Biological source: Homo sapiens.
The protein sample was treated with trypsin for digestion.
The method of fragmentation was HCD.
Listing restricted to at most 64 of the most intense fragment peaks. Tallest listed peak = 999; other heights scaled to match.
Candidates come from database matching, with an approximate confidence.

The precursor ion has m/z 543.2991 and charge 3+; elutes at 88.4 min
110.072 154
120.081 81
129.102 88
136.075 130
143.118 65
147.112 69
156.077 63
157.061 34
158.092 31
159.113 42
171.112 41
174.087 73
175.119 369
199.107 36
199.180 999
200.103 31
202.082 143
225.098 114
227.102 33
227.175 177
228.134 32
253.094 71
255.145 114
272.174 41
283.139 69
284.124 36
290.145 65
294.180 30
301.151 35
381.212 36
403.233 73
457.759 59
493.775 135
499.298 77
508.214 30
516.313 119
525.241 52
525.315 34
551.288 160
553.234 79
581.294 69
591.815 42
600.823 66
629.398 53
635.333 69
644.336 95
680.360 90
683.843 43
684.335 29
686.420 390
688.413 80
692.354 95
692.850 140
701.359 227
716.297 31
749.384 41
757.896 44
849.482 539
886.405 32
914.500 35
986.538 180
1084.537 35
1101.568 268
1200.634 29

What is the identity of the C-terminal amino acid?
R, that is, arginine.

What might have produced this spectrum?
#1 LINSVN(deam)HYGLLIDR - 0.99

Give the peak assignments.
110.072 is imm(H), 136.075 is imm(Y), 143.118 is int. GL-28, 158.092 is y1-17, 171.112 is int. GL, 174.087 is int. NS-28, 175.119 is y1, 199.180 is a2, 202.082 is int. NS, 225.098 is int. N(deam)H-28, 227.175 is b2, 228.134 is int. IN, 253.094 is int. N(deam)H, 283.139 is int. NSV-18, 290.145 is y2, 301.151 is int. NSV, 403.233 is y3, 493.775 is y8^2+, 516.313 is y4, 551.288 is y9^2+, 591.815 is y10-18^2+, 600.823 is y10^2+, 629.398 is y5, 635.333 is y11-18^2+, 644.336 is y11^2+, 686.420 is y6, 692.354 is y12-18^2+, 692.850 is y12-17^2+, 701.359 is y12^2+, 749.384 is y13-17^2+, 757.896 is y13^2+, 849.482 is y7, 986.538 is y8, 1084.537 is y9-17, 1101.568 is y9, 1200.634 is y10

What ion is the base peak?
What appears at m/z 199.180 is a2, namely the first 2 residues (LI), charge 1+, minus CO.

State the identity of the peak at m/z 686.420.
The m/z 686.420 peak is y6, meaning the last 6 residues (GLLIDR), charge 1+.

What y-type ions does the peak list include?
y1, y2, y3, y4, y5, y6, y7, y8, y9, y10, y11, y12 and y13.

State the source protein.
Cytosolic 5'-nucleotidase 1B (NT5C1B, Q96P26), residues 393 to 406.